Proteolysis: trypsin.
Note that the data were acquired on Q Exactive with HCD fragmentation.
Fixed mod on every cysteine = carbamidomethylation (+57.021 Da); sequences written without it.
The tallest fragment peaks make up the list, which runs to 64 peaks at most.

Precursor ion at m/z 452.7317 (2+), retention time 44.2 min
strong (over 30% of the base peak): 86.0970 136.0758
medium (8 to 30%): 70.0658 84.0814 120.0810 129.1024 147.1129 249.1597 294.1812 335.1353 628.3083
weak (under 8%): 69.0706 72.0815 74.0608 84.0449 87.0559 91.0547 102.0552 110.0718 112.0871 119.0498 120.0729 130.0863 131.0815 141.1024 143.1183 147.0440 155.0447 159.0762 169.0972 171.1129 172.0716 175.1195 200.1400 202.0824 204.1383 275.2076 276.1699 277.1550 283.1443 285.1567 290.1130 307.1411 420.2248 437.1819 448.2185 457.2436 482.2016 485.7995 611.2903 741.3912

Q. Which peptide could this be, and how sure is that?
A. YIGNYFK
Chance of being right: 0.99

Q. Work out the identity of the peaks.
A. 136.08 [immonium Y], 86.10 [immonium L/I], 249.16 [a2], 628.31 [y5], 120.08 [immonium F], 129.10 [y1-H2O], 294.18 [y2], 335.14 [int. GNY], 147.11 [y1], 84.08 [immonium K-NH3], 172.07 [int. GN], 87.06 [immonium N], 130.09 [y1-NH3], 457.24 [y3], 285.16 [int. IGN], 741.39 [y6], 276.17 [y2-H2O], 420.22 [a4], 143.12 [int. IG-CO], 482.20 [int. GNYF], 277.16 [b2], 171.11 [int. IG], 448.22 [b4]

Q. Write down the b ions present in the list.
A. b2 and b4.

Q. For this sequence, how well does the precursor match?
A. The theoretical value, m/z 452.7318, yields a relative error of -0.2 ppm.

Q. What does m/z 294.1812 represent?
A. It is y2 at m/z 294.1812: the last 2 residues (FK), charge 1+.